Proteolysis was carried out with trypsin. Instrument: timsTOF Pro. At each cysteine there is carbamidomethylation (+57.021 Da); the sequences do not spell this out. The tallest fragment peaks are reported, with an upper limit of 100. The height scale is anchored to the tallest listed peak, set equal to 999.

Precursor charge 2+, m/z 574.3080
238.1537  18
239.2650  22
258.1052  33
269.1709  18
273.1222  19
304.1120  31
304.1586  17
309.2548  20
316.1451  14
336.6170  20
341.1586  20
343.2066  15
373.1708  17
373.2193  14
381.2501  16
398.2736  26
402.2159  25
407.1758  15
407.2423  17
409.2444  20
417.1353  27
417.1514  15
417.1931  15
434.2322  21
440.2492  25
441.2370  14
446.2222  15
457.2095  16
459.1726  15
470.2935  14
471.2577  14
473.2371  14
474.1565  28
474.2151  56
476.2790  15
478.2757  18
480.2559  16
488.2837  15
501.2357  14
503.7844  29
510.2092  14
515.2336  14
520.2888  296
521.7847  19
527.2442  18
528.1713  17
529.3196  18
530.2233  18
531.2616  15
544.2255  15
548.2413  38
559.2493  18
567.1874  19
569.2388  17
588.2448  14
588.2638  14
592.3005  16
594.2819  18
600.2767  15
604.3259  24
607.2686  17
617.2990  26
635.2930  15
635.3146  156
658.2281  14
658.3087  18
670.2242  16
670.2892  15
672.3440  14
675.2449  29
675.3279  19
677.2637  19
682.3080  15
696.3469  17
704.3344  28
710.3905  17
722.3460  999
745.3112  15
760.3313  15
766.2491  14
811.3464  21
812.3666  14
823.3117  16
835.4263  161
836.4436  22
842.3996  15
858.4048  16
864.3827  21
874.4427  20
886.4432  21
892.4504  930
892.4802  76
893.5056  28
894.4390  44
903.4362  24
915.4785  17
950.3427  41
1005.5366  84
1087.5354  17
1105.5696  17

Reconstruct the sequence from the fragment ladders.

A neutral mass of 1146.601 Da follows from the precursor at m/z 574.3080 with charge 2+.

y ladder from the C-terminus, baseline water + proton = 19.018:
y ion 520.2888: +501.2710 = a stretch of undetermined residues
y ion 635.3146: +115.0258 = D
y ion 722.3460: +87.0314 = S
y ion 835.4263: +113.0803 = L/I
y ion 892.4504: +57.0241 = G
y ion 1005.5366: +113.0862 = L/I
Delta mass, final y ion to intact peptide (MH+): 142.07 = tentatively A + A

Result: [142.07 Da]LGLSD[501.2710 Da], incomplete where a mass is shown. L is written for L/I.

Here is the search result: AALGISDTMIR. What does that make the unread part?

- AA: calculated 142.074, observed 142.07
- TMIR: calculated 501.273, observed 501.2710
The whole peptide comes to 1146.607 Da, against 1146.601 measured.

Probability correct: 99%
Assigned peaks: 238.1537 (b3-H2O+) | 304.1120 (SDT internal) | 373.1708 (GISD internal) | 402.2159 (y3-NH3+) | 417.1931 (ISDT internal) | 520.2888 (y4+) | 617.2990 (y5-H2O+) | 635.3146 (y5+) | 704.3344 (y6-H2O+) | 722.3460 (y6+) | 835.4263 (y7+) | 842.3996 (b9-H2O+) | 874.4427 (y8-H2O+) | 892.4504 (y8+) | 1005.5366 (y9+)